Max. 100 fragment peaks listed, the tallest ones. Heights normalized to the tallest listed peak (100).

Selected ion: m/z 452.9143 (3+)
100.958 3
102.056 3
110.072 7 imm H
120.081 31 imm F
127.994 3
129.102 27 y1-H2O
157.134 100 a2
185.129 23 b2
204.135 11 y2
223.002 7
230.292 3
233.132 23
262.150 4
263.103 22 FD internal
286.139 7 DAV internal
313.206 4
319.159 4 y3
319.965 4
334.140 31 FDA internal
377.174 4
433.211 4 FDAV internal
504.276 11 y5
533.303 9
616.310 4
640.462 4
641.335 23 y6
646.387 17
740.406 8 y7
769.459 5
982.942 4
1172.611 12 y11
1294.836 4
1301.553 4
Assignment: ALFDAVVHGKDGK, probability 99%
Molecular formula: C61H97N17O18
Mass error: +1.0 ppm
Backbone bonds with an ion: 6 of 12
Taxon: Nitrososphaera viennensis

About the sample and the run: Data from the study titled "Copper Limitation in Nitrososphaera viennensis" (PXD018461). Taxon: Nitrososphaera viennensis EN76. The sample: strain: EN76; material: cells; treatment: copper limitation (TETA chelator); time: 13 days; extract: TRIzol protein extract. The proteins underwent trypsin digestion. The mass spectrometer was Q Exactive Plus. Multiply charged fragments may be listed at their singly charged m/z, since the data were charge-deconvoluted.